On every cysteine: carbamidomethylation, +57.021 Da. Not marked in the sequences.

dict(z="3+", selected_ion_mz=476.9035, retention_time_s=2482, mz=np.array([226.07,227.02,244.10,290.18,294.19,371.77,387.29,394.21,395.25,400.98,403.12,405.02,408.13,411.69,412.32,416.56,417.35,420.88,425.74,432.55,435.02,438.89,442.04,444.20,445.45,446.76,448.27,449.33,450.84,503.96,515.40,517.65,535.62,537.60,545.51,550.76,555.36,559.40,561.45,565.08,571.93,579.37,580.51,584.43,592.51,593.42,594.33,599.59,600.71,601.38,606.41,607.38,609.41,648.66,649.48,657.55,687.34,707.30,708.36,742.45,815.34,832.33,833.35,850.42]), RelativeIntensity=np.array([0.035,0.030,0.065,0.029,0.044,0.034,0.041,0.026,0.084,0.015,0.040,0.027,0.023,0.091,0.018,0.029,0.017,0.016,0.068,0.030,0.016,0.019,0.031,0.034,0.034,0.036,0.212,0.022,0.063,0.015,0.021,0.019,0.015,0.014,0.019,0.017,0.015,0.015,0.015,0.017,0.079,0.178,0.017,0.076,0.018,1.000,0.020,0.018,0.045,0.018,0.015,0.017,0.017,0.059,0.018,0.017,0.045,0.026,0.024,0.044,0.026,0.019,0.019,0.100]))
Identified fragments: 294.19 is y2, 395.25 is y3, 579.37 is y5, 290.18 is y5²⁺, 742.45 is y6, 371.77 is y6²⁺, 593.42 is y10²⁺, 244.10 is b2, 687.34 is b6, 850.42 is b7, 425.74 is b7²⁺, 448.27 is y4-H2O, 226.07 is b2-H2O, 580.51 is y5 13C
Possible identities:
  DQGKEEYIATFK (0.99)
PTMs: none
Monoisotopic mass: 1427.6933 Da
Cleavages seen: 5 of 11
Source protein: Neurexin-1 (Nrxn1, Q63372)
Location: 292-303
Organism: Rattus norvegicus
Measured neutral mass: 1427.689 Da
Stretches of unproven order: D1-Q2, G3-E6, I8-A9, F11-K12

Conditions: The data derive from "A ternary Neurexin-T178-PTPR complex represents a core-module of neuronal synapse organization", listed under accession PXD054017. The study covers Mus musculus and Rattus norvegicus. Conditions of this sample: material: brain membrane fraction; treatment: affinity purification with anti-NRX1-3; method: Orbitrap Elite, CID top10. The peptides come from proteins digested with trypsin. Fragmented using CID. Low-resolution MS/MS; allow 0.5 m/z on fragment masses.